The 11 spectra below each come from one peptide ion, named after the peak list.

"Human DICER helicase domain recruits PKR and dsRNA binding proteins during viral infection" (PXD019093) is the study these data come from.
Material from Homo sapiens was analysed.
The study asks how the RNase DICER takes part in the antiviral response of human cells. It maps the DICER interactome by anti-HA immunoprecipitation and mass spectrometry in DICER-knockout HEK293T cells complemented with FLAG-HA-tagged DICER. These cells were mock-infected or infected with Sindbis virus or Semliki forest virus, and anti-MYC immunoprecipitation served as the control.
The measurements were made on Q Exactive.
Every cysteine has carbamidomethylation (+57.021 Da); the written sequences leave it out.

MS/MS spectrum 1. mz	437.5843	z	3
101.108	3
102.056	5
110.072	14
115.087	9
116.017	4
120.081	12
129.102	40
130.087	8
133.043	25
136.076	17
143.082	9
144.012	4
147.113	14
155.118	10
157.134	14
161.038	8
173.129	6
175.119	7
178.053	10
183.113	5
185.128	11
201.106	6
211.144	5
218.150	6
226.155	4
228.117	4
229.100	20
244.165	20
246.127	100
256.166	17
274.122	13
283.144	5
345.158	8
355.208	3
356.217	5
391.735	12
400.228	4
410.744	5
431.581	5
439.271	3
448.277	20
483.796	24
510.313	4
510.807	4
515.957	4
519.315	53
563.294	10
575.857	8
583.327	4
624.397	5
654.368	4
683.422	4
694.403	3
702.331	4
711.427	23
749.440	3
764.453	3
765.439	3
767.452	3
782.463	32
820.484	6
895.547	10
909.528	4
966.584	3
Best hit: CLAALASLRHAK
Probability: 99%
Precursor mass error: +1.7 ppm
Intensity explained: 71%
Peak identities:
immonium K	101.108
immonium H	110.072
int(AA-CO)	115.087
y1-H2O	129.102
y1-NH3	130.087
a1	133.043
int(AA)	143.082
y1	147.113
int(LA-CO)	157.134
int(LA)	185.128
y2	218.150
a2	246.127
int(LAA)	256.166
b2	274.122
b3	345.158
y3	355.208
y6^2	356.217
y7^2	391.735
prec-H2O^3	431.581
y8-H2O^2	439.271
y8^2	448.277
y9^2	483.796
y10-H2O^2	510.313
y10-H2O^2 M+1	510.807
y10^2	519.315
y11^2	575.857
y5	624.397
y6-NH3	694.403
y6	711.427
y7-H2O	764.453
y7-NH3	765.439
y7	782.463
y8	895.547
y9	966.584

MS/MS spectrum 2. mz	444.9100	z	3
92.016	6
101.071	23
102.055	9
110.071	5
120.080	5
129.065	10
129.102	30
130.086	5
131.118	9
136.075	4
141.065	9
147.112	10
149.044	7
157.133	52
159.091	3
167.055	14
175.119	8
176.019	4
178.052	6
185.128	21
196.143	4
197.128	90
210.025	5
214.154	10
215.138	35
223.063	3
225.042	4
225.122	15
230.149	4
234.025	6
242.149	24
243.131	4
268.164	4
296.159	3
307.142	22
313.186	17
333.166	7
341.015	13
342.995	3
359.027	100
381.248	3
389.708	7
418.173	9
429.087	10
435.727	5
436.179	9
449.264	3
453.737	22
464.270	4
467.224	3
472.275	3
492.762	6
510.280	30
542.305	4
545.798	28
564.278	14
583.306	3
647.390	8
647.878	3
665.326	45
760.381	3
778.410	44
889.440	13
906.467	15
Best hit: ELALQITKECK
Probability: 99%
Precursor mass error: -2.8 ppm
Intensity explained: 45%
Peak identities:
immonium Q	101.071
a1	102.055
y1-H2O	129.102
y1-NH3	130.086
y1	147.112
a2	215.138
b2-H2O	225.122
b2	243.131
b3-H2O	296.159
y2	307.142
int(ALQ)	313.186
y5^2	333.166
y6^2	389.708
y3-H2O	418.173
y7^2	453.737
int(ITKE)	472.275
y8^2	510.280
y9^2	545.798
y4	564.278
y5	665.326
y6	778.410
y7-NH3	889.440
y7	906.467

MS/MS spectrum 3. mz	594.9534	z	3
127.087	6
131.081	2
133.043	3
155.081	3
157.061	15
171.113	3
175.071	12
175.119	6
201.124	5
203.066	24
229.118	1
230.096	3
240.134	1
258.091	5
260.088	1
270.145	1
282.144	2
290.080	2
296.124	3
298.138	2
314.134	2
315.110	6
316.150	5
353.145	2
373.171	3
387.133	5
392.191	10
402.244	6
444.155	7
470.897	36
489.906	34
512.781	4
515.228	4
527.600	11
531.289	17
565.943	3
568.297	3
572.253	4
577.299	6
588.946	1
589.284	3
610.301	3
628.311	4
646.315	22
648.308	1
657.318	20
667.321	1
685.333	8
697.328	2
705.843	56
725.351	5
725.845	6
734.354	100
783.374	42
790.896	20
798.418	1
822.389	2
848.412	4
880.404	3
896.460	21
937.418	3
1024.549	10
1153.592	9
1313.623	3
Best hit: SDLGPCEKIHDENLR
Probability: 99%
Precursor mass error: +1.0 ppm
Intensity explained: 86%
Peak identities:
int(GP-CO)	127.087
immonium C(cam)	133.043
int(GP)	155.081
int(LG)	171.113
a2	175.071
y1	175.119
int(DL-CO)	201.124
b2	203.066
int(DL)	229.118
int(PC-CO)	230.096
int(PC)	258.091
int(CE)	290.080
b3-H2O	298.138
int(GPC)	315.110
b3	316.150
b4	373.171
int(PCE)	387.133
y6^2	392.191
y3	402.244
int(GPCE)	444.155
y12^3	489.906
y8^2	512.781
int(PCEK)	515.228
y13^3	527.600
y4	531.289
y14^3	565.943
y9-H2O^2	568.297
y9^2	577.299
prec-H2O^3	588.946
prec-NH3^3	589.284
y5-H2O	628.311
y5	646.315
y10-H2O^2	648.308
y10^2	657.318
y11-NH3^2	697.328
y11^2	705.843
y12-H2O^2	725.351
y12-NH3^2	725.845
y12^2	734.354
y6	783.374
y13^2	790.896
y14^2	848.412
y7	896.460
y8	1024.549
y9	1153.592
y10	1313.623

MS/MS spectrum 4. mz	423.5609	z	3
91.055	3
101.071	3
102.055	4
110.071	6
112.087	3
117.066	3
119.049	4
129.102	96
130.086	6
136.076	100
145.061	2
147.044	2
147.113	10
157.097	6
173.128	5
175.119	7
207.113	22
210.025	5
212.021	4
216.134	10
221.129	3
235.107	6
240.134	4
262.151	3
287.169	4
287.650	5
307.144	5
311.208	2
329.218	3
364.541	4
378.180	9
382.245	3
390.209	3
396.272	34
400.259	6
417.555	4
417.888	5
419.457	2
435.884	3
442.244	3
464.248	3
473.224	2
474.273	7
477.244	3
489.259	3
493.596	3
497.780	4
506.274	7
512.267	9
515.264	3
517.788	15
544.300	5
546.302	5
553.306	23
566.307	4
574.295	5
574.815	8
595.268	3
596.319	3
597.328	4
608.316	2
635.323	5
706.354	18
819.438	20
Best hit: YASKLAEKACK
Probability: 99%
Precursor mass error: +1.1 ppm
Intensity explained: 69%
Peak identities:
immonium E	102.055
y1-H2O	129.102
y1-NH3	130.086
immonium Y	136.076
y1	147.113
a2	207.113
int(SK)	216.134
b2	235.107
int(ASK)	287.169
y2	307.144
int(SKL-H2O)	311.208
int(SKL)	329.218
y3	378.180
int(ASKL)	400.259
prec-H2O^3	417.555
prec-NH3^3	417.888
y8^2	474.273
y4	506.274
y9^2	517.788
y10-H2O^2	544.300
y10^2	553.306
y5	635.323
y6	706.354
y7	819.438

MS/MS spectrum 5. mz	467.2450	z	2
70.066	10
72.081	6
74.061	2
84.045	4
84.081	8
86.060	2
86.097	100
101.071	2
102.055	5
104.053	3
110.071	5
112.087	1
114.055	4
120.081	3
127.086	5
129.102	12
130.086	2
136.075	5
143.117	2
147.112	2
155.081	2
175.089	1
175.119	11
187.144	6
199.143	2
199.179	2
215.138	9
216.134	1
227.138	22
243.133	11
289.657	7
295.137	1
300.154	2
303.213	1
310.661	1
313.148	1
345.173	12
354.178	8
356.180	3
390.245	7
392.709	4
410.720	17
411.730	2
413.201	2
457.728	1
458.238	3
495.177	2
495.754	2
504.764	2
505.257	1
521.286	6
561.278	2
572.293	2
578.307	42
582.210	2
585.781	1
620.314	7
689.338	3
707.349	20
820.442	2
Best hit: (ac)-ALEGMSKR
Probability: 99%
Precursor mass error: +0.5 ppm
Intensity explained: 76%
Peak identities:
immonium E-H2O	84.045
immonium K-NH3	84.081
a1	86.060
immonium L/I	86.097
immonium E	102.055
immonium M	104.053
immonium R-NH3	112.087
b1	114.055
y1	175.119
a2	199.143
int(LE-CO)	215.138
int(SK)	216.134
b2	227.138
int(LE)	243.133
y5^2	289.657
int(LEG)	300.154
y2	303.213
y6-H2O^2	345.173
y6^2	354.178
b3	356.180
y3	390.245
y7^2	410.720
b4	413.201
prec-H2O^2	458.238
y4	521.286
y5-NH3	561.278
y5	578.307
y6-H2O	689.338
y6	707.349

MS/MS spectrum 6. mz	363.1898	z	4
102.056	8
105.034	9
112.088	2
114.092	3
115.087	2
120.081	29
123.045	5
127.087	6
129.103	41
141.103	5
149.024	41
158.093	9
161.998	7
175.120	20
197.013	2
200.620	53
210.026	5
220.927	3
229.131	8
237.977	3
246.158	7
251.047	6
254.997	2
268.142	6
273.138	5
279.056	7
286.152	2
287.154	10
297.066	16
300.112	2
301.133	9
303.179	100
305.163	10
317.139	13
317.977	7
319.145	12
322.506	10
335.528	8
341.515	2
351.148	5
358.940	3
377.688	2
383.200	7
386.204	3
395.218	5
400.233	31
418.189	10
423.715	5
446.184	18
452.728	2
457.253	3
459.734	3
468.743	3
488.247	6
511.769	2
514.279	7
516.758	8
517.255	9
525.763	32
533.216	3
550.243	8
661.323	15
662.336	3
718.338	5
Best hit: RCESKKFGGPGAR
Probability: 99%
Precursor mass error: -0.4 ppm
Intensity explained: 58%
Peak identities:
immonium E	102.056
immonium R-NH3	112.088
immonium F	120.081
y1-NH3	158.093
y1	175.120
y4^2	200.620
y5^2	229.131
y2	246.158
y3-NH3	286.152
b2-NH3	300.112
y3	303.179
b2	317.139
y10^3	335.528
prec-NH3^4	358.940
b10^3	383.200
b6-H2O^2	386.204
y4	400.233
a3	418.189
b3	446.184
y5	457.253
b7-H2O^2	459.734
b7^2	468.743
b8-H2O^2	488.247
y6	514.279
b9-H2O^2	516.758
b9-NH3^2	517.255
b9^2	525.763
b4	533.216

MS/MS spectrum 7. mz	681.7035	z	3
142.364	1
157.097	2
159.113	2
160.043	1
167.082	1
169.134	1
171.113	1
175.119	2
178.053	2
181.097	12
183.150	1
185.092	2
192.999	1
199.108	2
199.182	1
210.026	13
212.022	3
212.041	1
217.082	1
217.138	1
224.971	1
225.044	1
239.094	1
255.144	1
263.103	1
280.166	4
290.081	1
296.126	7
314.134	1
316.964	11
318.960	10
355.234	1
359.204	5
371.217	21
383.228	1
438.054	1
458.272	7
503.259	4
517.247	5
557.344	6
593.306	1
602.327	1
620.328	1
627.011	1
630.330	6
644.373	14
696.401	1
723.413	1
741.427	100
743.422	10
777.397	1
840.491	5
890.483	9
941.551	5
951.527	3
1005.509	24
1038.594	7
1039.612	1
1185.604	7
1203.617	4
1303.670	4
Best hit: CEKVLLFDPTVPSVVSPR
Probability: 99%
Precursor mass error: +0.8 ppm
Intensity explained: 79%
Peak identities:
int(PS-CO)	157.097
int(PS-H2O)	167.082
int(PT-CO)	171.113
y1	175.119
int(PT-H2O)	181.097
int(PS)	185.092
int(PT)	199.108
y2-NH3	255.144
int(FD)	263.103
b2	290.081
int(DPT-H2O)	296.126
int(DPT)	314.134
y3	359.204
y7^2	371.217
int(VPSV)	383.228
y4	458.272
b8^2	503.259
b4	517.247
y5	557.344
b10-H2O^2	593.306
a5	602.327
b5	630.330
y6	644.373
y7-H2O	723.413
y7	741.427
b6	743.422
y8	840.491
b7	890.483
y9	941.551
b8	1005.509
y10	1038.594
y10 M+1	1039.612
b10-H2O	1185.604
b10	1203.617

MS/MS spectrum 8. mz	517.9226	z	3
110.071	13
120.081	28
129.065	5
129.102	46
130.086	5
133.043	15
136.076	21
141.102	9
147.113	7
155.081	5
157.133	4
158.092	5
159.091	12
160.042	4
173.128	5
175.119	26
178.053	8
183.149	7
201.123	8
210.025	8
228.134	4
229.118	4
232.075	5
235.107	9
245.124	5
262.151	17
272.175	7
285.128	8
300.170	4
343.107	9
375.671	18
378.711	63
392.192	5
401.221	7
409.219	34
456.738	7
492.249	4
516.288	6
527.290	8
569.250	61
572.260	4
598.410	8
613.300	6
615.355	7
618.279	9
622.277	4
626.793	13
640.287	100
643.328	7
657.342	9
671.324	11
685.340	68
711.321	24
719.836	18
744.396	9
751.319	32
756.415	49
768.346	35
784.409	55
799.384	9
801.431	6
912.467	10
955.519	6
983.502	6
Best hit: LWRDGGVQACFSR
Probability: 99%
Precursor mass error: +3.1 ppm
Intensity explained: 69%
Peak identities:
immonium F	120.081
immonium C(cam)	133.043
y1-NH3	158.092
immonium W	159.091
y1	175.119
int(VQ)	228.134
int(AC)	232.075
int(FS)	235.107
y2-NH3	245.124
y2	262.151
a2	272.175
y4^2	285.128
b2	300.170
y6-H2O^2	375.671
y3-NH3	392.192
y3	409.219
b8^2	456.738
y4	569.250
y11-NH3^2	618.279
y5-H2O	622.277
y11^2	626.793
y5	640.287
a6	657.342
b6	685.340
y12-NH3^2	711.321
y12^2	719.836
y6-NH3	751.319
a7	756.415
y6	768.346
b7	784.409
b8	912.467
a9	955.519
b9	983.502

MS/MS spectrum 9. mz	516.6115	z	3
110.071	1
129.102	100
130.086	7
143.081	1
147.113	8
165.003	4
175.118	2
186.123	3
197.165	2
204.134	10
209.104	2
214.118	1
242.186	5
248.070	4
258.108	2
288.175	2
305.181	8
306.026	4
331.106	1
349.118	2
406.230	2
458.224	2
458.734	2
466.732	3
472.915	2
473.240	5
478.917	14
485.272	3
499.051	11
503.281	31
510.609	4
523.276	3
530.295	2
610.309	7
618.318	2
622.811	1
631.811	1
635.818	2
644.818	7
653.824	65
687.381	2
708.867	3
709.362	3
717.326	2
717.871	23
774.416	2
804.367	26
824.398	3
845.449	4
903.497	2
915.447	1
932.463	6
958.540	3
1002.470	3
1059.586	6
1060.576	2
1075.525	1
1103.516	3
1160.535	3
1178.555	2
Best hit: IKSCTLARDPTTGK
Probability: 99%
Precursor mass error: -0.7 ppm
Intensity explained: 76%
Peak identities:
y1-H2O	129.102
y1-NH3	130.086
y1	147.113
y2-H2O	186.123
y2	204.134
b2	242.186
int(SC)	248.070
y3	305.181
int(SCT-H2O)	331.106
int(SCT)	349.118
y4	406.230
y13^3	478.917
y5-H2O	485.272
y5	503.281
prec-H2O^3	510.609
b9^2	523.276
y10^2	530.295
y11^2	610.309
y12-H2O^2	644.818
y12^2	653.824
y13-H2O^2	708.867
y13-NH3^2	709.362
y13^2	717.871
b7	774.416
y8	845.449
y9	958.540
y10	1059.586
y10 M+1	1060.576

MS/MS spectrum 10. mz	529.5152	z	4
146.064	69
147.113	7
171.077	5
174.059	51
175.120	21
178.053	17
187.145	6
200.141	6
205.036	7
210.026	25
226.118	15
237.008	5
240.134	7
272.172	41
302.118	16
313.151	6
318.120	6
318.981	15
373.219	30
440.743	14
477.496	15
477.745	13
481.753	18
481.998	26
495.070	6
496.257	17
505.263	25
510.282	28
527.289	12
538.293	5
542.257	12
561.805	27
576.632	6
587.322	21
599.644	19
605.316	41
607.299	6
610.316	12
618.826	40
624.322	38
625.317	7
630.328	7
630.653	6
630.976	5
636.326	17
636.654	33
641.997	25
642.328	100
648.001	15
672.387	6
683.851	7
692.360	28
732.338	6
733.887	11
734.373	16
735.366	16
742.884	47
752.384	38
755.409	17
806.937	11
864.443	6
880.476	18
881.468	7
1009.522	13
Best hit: (ac)-MQSNKTFNLEKQNHTPR
Probability: 99%
Precursor mass error: -0.5 ppm
Intensity explained: 58%
Peak identities:
a1	146.064
b1	174.059
y1	175.120
y2	272.172
b2	302.118
y3	373.219
y7^2	440.743
y8-H2O^2	496.257
y8^2	505.263
y4	510.282
y13^3	538.293
y9^2	561.805
y15^3	605.316
y5-NH3	607.299
y10-NH3^2	610.316
y10^2	618.826
y5	624.322
y5 M+1	625.317
y16^3	648.001
y11-NH3^2	683.851
y11^2	692.360
b6	732.338
y12-H2O^2	733.887
y6-H2O	734.373
y12^2	742.884
y6	752.384
y13^2	806.937
y7	880.476
y7 M+1	881.468
y8	1009.522

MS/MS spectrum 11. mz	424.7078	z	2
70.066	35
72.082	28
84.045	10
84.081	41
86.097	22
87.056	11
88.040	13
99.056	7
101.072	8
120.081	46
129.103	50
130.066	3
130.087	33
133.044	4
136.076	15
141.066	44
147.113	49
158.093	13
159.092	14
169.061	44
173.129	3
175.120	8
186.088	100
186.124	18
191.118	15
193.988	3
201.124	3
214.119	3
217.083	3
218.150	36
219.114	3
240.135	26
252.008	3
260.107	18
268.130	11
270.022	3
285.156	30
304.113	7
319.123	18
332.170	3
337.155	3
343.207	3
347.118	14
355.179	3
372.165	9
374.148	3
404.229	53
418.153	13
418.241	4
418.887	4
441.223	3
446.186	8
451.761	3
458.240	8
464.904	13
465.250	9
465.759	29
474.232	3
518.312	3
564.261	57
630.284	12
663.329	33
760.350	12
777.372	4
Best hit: ANVCWAK
Probability: 99%
Precursor mass error: -0.0 ppm
Intensity explained: 65%
Peak identities:
immonium V	72.082
immonium K-NH3	84.081
immonium N	87.056
y1-H2O	129.103
y1-NH3	130.087
immonium C(cam)	133.044
y1	147.113
a2	158.093
immonium W	159.092
b2-NH3	169.061
b2	186.088
int(NV-CO)	186.124
y2-NH3	201.124
int(NV)	214.119
y2	218.150
int(VC)	260.107
b3-NH3	268.130
b3	285.156
int(CW-CO)	319.123
y5^2	332.170
int(CW)	347.118
int(NVC)	374.148
y3	404.229
int(CWA)	418.153
int(VCW)	446.186
y4	564.261
y5	663.329
y6-NH3	760.350
y6	777.372